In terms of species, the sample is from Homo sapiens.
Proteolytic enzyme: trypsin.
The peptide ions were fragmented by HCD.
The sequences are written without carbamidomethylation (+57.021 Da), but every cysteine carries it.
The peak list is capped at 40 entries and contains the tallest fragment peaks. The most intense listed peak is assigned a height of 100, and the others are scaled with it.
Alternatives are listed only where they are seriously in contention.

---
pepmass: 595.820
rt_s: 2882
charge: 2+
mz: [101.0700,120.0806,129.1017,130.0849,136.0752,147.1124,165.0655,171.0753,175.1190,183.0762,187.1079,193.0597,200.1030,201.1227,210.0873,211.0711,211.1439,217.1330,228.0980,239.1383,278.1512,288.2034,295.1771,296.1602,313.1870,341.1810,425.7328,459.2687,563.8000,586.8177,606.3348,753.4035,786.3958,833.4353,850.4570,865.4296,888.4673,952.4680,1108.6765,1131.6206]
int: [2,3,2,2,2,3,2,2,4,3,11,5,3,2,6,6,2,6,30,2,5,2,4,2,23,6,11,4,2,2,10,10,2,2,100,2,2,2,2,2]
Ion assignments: 175.12 is y1 +R, 459.27 is y4 +GQV, 606.33 is y5 +F, 753.40 is y6 +F, 850.46 is y7 +P, 425.73 is y7 2+, 171.08 is b1 +[Acetyl]-Q, 228.10 is b2 +G, 341.18 is b3 +I, 833.44 is y7-NH3, 210.09 is b2-H2O, 211.07 is b2-NH3, 200.10 is a2, 313.19 is a3, 586.82 is precursor-H2O 2+, 211.14 is int. IP, 101.07 is imm(Q), 120.08 is imm(F)
Peptide call: [Acetyl]-QGIPFFGQVR, very strong, 99%
Formula: C56H83N15O14 | Theoretical neutral mass: 1189.6244 Da | Intensity explained: 77% | Cleavages seen: 7 of 9 | Protein match: Alpha-2-macroglobulin (A2M, P01023) | Residues: 361-370